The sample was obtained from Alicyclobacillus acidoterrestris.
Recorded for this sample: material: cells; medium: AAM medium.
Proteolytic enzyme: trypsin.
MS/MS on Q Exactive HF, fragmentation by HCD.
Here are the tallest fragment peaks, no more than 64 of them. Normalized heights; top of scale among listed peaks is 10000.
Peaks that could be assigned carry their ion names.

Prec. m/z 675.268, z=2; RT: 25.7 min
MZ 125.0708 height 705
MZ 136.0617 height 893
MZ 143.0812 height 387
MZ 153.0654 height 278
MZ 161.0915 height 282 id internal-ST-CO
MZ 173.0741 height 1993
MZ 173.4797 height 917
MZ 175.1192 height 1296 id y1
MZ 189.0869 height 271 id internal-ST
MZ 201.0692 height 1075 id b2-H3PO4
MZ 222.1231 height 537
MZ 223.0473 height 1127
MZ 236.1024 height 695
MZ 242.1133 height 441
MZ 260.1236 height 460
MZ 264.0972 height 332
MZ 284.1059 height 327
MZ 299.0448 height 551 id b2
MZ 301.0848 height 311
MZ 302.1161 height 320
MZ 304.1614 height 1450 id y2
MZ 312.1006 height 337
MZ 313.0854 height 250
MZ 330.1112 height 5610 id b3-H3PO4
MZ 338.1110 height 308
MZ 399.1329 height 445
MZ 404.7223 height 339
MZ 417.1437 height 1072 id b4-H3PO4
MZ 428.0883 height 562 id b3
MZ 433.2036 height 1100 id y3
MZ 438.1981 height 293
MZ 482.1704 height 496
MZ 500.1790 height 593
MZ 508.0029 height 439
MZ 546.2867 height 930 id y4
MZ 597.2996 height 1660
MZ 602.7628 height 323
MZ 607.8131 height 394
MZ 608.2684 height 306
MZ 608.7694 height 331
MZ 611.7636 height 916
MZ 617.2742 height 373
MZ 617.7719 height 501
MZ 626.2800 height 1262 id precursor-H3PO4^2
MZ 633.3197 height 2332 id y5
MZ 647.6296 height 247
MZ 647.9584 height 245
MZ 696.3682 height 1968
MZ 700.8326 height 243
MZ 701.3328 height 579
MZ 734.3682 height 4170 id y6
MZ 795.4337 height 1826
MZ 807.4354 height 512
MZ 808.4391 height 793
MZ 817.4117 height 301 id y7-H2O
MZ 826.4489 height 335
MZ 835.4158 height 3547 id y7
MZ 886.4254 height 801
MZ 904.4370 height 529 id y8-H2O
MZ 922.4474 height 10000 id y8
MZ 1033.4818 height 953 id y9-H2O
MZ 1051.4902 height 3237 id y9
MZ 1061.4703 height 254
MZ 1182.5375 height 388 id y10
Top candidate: S(ph)MESTTSIEER
Match probability: 99%
Mods: phosphorylation on S1
Explained intensity: 61%
Bond coverage: 10 of 10
Protein: NifU family protein (K1I37_07530, T0BL08)
Residues: 2-12
Species: Alicyclobacillus acidoterrestris
Observed mass: 1348.521 Da